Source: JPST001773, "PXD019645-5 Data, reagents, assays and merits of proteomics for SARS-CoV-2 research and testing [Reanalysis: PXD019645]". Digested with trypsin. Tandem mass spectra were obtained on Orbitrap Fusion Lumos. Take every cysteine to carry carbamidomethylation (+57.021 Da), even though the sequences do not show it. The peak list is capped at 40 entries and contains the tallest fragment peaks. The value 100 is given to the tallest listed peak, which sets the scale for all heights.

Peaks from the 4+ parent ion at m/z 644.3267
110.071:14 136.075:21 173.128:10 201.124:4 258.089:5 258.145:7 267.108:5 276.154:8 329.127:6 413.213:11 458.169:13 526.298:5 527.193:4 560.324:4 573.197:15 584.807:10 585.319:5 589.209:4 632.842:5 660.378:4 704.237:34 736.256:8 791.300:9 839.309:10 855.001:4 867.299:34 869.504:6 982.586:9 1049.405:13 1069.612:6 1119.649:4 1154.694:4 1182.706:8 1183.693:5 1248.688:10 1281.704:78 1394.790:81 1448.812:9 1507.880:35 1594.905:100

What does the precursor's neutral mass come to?
It comes to 2573.278 Da, via (m/z − 1.00728) × 4.

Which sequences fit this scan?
{"MPCAEDYLSLILNRLCVLHEK": "99%"}

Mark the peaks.
110.071 (Imm-H), 136.075 (Imm-Y), 173.128 (internal-LS-CO), 201.124 (internal-LS), 258.089 (internal-PC), 258.145 (y2-H2O), 267.108 (internal-HE), 276.154 (y2), 329.127 (internal-PCA), 413.213 (y3), 458.169 (internal-PCAE), 526.298 (y4), 573.197 (internal-PCAED), 589.209 (b5), 632.842 (y10-NH3 2+), 704.237 (b6), 736.256 (internal-PCAEDY), 839.309 (a7), 867.299 (b7), 1049.405 (b9-H2O), 1281.704 (y10), 1394.790 (y11), 1507.880 (y12), 1594.905 (y13)

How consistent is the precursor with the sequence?
Error in ppm: -1.1 (calculated m/z 644.3274).